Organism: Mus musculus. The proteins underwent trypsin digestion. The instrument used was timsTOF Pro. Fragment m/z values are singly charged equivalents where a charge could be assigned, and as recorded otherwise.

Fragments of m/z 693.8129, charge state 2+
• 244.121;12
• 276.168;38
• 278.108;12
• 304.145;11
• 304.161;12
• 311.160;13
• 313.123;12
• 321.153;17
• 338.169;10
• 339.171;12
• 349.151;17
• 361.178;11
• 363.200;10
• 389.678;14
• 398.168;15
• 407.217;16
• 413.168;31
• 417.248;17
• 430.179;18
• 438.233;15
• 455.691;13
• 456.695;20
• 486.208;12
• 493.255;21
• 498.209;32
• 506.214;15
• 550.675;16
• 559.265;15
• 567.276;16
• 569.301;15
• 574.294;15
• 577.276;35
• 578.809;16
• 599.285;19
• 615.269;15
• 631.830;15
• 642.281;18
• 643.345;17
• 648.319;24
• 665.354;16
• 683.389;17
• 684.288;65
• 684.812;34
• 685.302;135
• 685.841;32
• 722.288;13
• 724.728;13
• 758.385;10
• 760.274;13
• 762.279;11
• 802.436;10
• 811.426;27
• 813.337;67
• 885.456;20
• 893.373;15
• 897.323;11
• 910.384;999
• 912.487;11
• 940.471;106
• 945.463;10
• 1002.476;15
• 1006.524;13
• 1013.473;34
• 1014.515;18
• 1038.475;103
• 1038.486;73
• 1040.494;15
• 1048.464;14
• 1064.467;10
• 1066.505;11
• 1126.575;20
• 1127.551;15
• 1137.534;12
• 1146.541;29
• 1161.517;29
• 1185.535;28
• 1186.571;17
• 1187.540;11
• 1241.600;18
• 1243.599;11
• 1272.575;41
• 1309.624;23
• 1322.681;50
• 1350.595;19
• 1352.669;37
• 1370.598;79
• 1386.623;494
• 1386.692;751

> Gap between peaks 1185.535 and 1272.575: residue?
The separation is 87.040, consistent with serine (S) at residue mass 87.032.

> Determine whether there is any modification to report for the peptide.
Yes. Modification entry: carbamidomethylation on C8.

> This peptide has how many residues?
10 amino acid residues.

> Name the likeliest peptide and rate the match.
{"NSFKPEWC(cam)YR": "almost certain"}

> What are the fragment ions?
y3 at 498.209; y4 at 684.288; y5 at 813.337; y6 at 910.384; y6²⁺ at 455.691; y7 at 1038.486; y8 at 1185.535; y9 at 1272.575; b3 at 349.151; b5 at 574.294; y5-H2O²⁺ at 398.168; y6-NH3 at 893.373; a3 at 321.153; prec-H2O²⁺ at 684.812; prec-NH3²⁺ at 685.302; prec at 1386.623; int. SFK at 363.200

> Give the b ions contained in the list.
b3 and b5.